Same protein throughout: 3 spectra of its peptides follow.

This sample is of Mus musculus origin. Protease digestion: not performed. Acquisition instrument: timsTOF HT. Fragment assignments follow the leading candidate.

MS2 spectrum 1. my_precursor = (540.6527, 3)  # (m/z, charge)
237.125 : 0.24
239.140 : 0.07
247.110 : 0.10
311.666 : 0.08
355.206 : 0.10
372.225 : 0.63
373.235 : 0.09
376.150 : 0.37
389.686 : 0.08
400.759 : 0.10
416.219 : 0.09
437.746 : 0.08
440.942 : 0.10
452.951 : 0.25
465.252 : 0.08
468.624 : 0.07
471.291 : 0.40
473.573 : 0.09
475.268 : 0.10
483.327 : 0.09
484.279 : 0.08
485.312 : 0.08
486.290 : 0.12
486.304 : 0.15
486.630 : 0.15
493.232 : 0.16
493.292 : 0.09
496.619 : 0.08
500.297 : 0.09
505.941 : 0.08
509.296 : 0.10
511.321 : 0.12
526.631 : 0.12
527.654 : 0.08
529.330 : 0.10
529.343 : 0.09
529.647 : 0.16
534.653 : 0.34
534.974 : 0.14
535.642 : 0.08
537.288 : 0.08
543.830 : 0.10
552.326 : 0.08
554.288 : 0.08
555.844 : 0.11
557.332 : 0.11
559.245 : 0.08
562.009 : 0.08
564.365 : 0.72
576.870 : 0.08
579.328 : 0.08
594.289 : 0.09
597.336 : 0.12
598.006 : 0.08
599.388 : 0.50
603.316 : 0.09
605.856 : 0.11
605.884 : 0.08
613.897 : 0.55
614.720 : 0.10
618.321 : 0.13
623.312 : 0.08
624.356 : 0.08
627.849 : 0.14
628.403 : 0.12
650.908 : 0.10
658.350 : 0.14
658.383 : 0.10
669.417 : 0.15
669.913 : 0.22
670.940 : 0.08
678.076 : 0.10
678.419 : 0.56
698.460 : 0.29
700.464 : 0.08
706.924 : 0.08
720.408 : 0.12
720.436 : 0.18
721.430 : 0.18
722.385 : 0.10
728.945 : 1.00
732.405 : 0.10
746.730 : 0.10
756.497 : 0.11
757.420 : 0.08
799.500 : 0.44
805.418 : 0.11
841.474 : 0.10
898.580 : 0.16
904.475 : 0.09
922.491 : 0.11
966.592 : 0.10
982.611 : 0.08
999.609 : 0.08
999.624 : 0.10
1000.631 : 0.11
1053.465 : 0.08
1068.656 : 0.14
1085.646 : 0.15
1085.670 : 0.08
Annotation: 372.225 is y3 +PQK; 471.291 is y4 +V; 599.388 is y5 +K; 698.460 is y6 +V; 799.500 is y7 +T; 898.580 is y8 +V; 999.624 is y9 +T; 564.365 is y10 2+ +K; 613.897 is y11 2+ +V; 678.419 is y12 2+ +E; 728.945 is y13 2+ +T; 493.232 is b4; 722.385 is b6 +KT; 922.491 is b8 +VT; 982.611 is y9-NH3; 555.844 is y10-NH3 2+; 669.417 is y12-H2O 2+; 669.913 is y12-NH3 2+; 720.436 is y13-NH3 2+; 247.110 is b2-H2O; 376.150 is b3-H2O; 603.316 is b5-H2O; 904.475 is b8-H2O; 237.125 is a2; 534.653 is precursor-H2O 3+; 534.974 is precursor-NH3 3+; 1000.631 is y9 M+1
Top candidate: YTEVKTVTVKVPQK
Confidence: high, 99%

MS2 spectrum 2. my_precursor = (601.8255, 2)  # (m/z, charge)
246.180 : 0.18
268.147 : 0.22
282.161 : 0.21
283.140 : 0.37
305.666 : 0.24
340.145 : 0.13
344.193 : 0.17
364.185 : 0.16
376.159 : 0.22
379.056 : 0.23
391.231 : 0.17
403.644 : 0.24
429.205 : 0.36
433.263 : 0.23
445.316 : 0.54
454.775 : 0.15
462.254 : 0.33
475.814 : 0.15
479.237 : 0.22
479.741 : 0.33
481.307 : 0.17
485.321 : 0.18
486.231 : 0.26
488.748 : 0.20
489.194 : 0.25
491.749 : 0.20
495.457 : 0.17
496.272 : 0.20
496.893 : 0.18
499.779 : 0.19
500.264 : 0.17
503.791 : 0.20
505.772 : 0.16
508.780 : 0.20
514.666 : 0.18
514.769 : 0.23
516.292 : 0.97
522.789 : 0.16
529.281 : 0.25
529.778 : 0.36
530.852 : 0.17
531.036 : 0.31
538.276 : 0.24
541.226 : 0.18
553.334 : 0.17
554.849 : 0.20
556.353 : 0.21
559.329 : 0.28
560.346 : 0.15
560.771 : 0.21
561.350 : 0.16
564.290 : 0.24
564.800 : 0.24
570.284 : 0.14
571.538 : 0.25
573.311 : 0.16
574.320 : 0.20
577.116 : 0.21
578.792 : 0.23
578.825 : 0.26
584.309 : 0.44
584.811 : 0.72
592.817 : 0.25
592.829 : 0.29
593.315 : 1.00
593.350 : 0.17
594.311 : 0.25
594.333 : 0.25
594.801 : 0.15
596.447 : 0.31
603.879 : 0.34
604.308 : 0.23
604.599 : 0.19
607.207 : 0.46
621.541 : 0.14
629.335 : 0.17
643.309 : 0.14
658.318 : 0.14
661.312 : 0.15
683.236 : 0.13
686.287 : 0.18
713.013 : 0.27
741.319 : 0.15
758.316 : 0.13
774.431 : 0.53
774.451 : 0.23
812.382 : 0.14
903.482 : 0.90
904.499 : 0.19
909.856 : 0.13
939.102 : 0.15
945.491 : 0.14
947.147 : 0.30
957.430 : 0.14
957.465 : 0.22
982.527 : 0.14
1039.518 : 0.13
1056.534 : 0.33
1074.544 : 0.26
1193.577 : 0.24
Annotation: 246.180 is y2 +VK; 445.316 is y4 +KA; 560.346 is y5 +D; 774.431 is y7 +DV; 903.482 is y8 +E; 516.292 is y9 2+ +K; 573.311 is y10 2+ +N; 429.205 is b4; 643.309 is b6 +DV; 957.465 is b9 +DKA; 479.237 is b9 2+; 1056.534 is b10 +V; 564.800 is y10-NH3 2+; 282.161 is b3-H2O; 283.140 is b3-NH3; 741.319 is b7-NH3; 1039.518 is b10-NH3; 592.817 is precursor-H2O 2+; 593.315 is precursor-NH3 2+
Top candidate: GNKEDVDKAVK
Confidence: high, 99%

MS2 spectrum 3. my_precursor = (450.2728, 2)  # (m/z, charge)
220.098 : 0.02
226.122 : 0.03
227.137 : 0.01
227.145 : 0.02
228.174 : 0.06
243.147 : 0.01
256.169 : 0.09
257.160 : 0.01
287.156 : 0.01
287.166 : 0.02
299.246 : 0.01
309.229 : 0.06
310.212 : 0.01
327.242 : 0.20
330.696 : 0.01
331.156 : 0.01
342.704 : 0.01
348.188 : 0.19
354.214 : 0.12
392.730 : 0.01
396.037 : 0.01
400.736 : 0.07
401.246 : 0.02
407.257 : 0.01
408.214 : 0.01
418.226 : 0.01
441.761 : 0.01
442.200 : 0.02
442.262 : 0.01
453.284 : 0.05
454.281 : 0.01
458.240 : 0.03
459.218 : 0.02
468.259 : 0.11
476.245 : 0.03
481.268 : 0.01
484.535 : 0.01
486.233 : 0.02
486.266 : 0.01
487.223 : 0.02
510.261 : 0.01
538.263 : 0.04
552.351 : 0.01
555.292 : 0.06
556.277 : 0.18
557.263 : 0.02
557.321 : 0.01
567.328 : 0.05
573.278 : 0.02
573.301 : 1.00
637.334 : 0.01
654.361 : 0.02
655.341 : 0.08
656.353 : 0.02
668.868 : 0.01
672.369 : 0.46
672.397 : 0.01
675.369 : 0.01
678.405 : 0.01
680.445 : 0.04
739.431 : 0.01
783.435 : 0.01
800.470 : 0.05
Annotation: 348.188 is y3 +KNS; 476.245 is y4 +Q; 573.301 is y5 +P; 287.156 is y5 2+; 672.369 is y6 +V; 800.470 is y7 +K; 400.736 is y7 2+; 228.174 is b2 +VK; 327.242 is b3 +V; 552.351 is b5 +PQ; 680.445 is b6 +K; 331.156 is y3-NH3; 458.240 is y4-H2O; 459.218 is y4-NH3; 555.292 is y5-H2O; 556.277 is y5-NH3; 654.361 is y6-H2O; 655.341 is y6-NH3; 783.435 is y7-NH3; 309.229 is b3-H2O; 310.212 is b3-NH3; 299.246 is a3; 441.761 is precursor-NH3 2+; 243.147 is internal-KN; 257.160 is internal-QK; 354.214 is internal-PQK; 453.284 is internal-KVPQ; 468.259 is internal-PQKN; 442.262 is precursor-NH3 2+ M+1
Top candidate: VKVPQKNS
Confidence: high, 99%

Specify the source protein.
Aldehyde dehydrogenase, mitochondrial (Aldh2, P47738).

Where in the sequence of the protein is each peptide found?
GNKEDVDKAVK (73-83), YTEVKTVTVKVPQK (504-517), VKVPQKNS (512-519).

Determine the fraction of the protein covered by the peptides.
They account for 27 of the protein's 519 residues (5%).